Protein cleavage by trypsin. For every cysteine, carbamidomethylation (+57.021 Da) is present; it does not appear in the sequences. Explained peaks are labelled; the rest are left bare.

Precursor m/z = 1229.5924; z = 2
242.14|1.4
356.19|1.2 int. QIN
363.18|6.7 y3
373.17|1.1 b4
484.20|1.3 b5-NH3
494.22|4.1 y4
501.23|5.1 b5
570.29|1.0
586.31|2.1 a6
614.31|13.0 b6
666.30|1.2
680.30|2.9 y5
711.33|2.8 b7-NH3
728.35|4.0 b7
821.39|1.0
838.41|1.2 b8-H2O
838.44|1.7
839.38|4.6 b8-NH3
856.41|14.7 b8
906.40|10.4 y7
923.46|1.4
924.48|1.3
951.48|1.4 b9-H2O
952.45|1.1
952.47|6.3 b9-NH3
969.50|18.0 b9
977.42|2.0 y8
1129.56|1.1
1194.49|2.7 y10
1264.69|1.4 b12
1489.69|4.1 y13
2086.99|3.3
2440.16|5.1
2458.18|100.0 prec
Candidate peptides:
- DSGLQINQLPVVGCAPEWMSEK, probability 0.99
Molecular formula: C106H168N28O35S2
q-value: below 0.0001
Measured neutral mass: 2457.170 Da
Order not shown by the fragments: D1-L4, P10-V12, G13-C14, P16-E17, S20-K22